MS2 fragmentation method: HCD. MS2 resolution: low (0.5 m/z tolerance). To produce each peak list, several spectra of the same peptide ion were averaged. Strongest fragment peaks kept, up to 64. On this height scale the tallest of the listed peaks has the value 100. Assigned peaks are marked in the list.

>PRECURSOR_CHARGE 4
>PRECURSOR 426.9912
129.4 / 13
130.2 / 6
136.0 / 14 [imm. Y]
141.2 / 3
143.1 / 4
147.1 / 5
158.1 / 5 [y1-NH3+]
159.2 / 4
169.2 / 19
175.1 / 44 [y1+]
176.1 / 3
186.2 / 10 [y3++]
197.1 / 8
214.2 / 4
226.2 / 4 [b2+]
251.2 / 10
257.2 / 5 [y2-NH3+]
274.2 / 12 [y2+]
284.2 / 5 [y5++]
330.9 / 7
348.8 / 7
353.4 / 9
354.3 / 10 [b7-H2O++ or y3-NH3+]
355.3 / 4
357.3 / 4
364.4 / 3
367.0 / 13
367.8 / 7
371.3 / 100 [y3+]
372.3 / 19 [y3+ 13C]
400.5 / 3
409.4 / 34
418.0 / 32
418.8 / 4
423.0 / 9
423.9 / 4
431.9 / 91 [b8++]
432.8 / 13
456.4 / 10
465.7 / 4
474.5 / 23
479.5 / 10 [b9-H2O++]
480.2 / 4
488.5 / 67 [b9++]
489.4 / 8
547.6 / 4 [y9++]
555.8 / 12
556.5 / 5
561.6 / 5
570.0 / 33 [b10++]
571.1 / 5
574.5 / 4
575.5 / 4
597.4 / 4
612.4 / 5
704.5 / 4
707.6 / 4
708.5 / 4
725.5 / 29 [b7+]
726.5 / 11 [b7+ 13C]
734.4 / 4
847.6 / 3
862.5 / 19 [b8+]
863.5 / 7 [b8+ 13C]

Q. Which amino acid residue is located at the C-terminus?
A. R, that is, arginine.

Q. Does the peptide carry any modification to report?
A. No, none to report.

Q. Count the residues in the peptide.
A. The peptide has 15 residues.

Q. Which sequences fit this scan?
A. KPAEGELHLYPVPVR, 99%

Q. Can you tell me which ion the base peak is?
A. The peak at m/z 371.3 belongs to y3+, i.e. the last 3 residues (PVR), charge 1+.

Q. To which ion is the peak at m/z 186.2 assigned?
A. The peak at m/z 186.2 is the ion y3++, which here means the last 3 residues (PVR), charge 2+.

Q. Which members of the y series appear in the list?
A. y1, y2, y3, y5 and y9.